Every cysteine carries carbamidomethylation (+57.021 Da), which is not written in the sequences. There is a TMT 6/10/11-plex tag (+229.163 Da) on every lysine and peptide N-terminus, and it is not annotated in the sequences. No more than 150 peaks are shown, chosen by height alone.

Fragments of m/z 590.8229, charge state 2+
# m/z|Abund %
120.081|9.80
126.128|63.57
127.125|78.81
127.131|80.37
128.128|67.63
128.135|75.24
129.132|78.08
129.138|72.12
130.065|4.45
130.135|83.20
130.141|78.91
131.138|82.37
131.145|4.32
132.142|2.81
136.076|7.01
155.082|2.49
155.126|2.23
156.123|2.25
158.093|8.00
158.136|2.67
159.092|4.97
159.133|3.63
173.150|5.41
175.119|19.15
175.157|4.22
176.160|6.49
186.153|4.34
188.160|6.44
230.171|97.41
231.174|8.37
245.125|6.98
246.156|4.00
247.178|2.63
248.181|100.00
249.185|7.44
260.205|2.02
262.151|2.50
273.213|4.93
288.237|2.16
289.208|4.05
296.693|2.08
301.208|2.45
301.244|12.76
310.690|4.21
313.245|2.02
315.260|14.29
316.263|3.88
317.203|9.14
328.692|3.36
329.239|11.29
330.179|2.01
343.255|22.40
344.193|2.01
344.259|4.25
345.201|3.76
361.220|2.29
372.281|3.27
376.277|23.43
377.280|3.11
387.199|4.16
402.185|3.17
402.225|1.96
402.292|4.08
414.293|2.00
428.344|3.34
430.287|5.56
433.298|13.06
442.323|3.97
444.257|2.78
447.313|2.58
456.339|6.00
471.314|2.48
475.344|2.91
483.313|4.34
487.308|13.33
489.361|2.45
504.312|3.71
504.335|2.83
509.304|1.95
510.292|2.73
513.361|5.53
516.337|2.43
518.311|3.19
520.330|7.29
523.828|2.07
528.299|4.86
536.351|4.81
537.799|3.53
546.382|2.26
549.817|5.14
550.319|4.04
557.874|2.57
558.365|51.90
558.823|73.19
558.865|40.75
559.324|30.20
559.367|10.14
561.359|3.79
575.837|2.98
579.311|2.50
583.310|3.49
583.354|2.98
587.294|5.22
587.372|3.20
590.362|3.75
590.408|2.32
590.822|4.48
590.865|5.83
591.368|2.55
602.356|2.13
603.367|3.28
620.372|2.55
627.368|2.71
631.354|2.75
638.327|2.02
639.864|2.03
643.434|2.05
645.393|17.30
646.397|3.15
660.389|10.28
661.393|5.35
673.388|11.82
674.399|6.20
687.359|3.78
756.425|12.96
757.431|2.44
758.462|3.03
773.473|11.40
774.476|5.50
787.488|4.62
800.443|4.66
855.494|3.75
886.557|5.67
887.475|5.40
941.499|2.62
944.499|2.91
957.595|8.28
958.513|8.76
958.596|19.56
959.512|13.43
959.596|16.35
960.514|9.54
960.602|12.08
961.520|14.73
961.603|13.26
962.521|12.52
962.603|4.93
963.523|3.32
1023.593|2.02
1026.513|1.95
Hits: {"SLGWM[Oxidation]VSR": 0.90}
Elemental formula: C49[13C]4H86N13[15N]O14S
Calculated mass: 1179.6273 Da
Intensity explained: 59%
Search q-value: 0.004
Protein match: Galectin-3-binding protein (Lgals3bp, Q07797)
Measured neutral mass: 1179.631 Da
Ions assigned: 126.128 is tag reporter | 127.125 is tag reporter | 127.131 is tag reporter | 128.128 is tag reporter | 128.135 is tag reporter | 129.132 is tag reporter | 129.138 is tag reporter | 130.135 is tag reporter | 130.141 is tag reporter | 131.138 is tag reporter | 131.145 is tag reporter | 132.142 is tag reporter isotope | 158.093 is y1-NH3+ | 159.092 is Imm-W | 175.119 is y1+ | 230.171 is intact tag | 231.174 is intact tag isotope | 245.125 is y2-NH3+ | 262.151 is y2+ | 289.208 is a1+ | 317.203 is b1+ | 344.193 is y3-NH3+ | 361.220 is y3+ | 402.292 is a2+ | 430.287 is b2+ | 444.257 is y4-CH4SO+ | 487.308 is b3+ | 558.823 is precursor-CH4SO++ | 559.324 is precursor-CH4SO++ isotope | 590.822 is precursor++ | 645.393 is a4+ | 646.397 is a4+ isotope | 673.388 is b4+ | 687.359 is y6-CH4SO+ | 756.425 is b5-CH4SO+ | 757.431 is b5-CH4SO+ isotope | 800.443 is y7-CH4SO+ | 855.494 is b6-CH4SO+

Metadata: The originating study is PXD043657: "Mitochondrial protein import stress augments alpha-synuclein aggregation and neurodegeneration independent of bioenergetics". Derived from Mus musculus. Sample details: material: spinal cord, Triton X-100 insoluble fraction; extract: 0.5% Triton X-100 insoluble fraction. enzyme=trypsin. Instrument: Orbitrap Fusion Lumos.